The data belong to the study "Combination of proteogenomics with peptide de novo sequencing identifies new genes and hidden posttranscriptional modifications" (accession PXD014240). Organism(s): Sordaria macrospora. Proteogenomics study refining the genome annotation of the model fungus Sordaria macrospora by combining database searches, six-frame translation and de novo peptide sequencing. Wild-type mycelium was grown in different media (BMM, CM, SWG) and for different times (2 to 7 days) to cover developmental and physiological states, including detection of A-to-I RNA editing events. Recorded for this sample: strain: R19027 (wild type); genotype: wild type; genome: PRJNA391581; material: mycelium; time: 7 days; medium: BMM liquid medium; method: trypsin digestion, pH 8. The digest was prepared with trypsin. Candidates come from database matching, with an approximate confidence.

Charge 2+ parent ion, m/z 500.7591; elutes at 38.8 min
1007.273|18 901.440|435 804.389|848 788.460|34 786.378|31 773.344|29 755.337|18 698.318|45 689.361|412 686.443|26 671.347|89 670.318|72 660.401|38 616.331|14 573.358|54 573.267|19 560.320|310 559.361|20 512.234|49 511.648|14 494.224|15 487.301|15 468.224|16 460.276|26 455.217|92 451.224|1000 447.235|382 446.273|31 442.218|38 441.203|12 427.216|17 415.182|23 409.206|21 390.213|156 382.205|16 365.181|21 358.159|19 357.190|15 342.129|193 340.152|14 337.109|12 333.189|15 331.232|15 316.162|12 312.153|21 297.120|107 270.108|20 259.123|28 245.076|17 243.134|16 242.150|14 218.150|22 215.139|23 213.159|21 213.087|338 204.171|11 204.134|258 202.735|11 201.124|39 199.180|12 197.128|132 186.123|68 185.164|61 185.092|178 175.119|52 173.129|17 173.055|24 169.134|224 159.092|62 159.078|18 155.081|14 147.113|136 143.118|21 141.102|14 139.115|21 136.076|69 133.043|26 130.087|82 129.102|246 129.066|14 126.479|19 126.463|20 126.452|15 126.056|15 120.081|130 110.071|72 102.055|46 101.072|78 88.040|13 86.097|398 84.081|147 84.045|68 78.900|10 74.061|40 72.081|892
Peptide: VPDELGWGK [99%]
Formula: C46H69N11O14
Calculated monoisotopic mass: 999.5025 Da
Explained intensity: 82%
Backbone bonds with an ion: 8 of 8
From protein: WD repeat-containing protein JIP5 (SMACR_07399, A0A8S8ZMD4)
Residues: 285-293
Precursor neutral mass: 999.504 Da
Labelled peaks:
  451.224 y8++
  72.081 imm V
  804.389 y7
  901.440 y8
  689.361 y6
  86.097 imm L/I
  447.235 y4
  213.087 internal-PD
  560.320 y5
  204.134 y2
  129.102 y1-H2O
  169.134 a2
  342.129 internal-PDE
  185.092 internal-PD-CO
  390.213 y3
  84.081 imm K-NH3
  147.113 y1
  197.128 b2
  455.217 internal-PDEL
  671.347 y6-H2O
  130.087 y1-NH3
  186.123 y2-H2O
  84.045 imm E-H2O
  159.092 imm W
  512.234 internal-PDELG
  102.055 imm E
  698.318 internal-PDELGW
  442.218 y8-H2O++
  786.378 y7-H2O
  415.182 internal-DELG
  215.139 internal-EL-CO
  312.153 b3
  358.159 internal-DEL
  245.076 internal-DE
  243.134 internal-EL
  357.190 internal-LGW
  340.152 internal-DEL-H2O
  88.040 imm D
  441.203 b4
Probably mixed in: VLQTLISAR [z=2] - y1 175.119, b2 213.159, y3 333.189, y4 446.273, y6 660.401, y7 788.460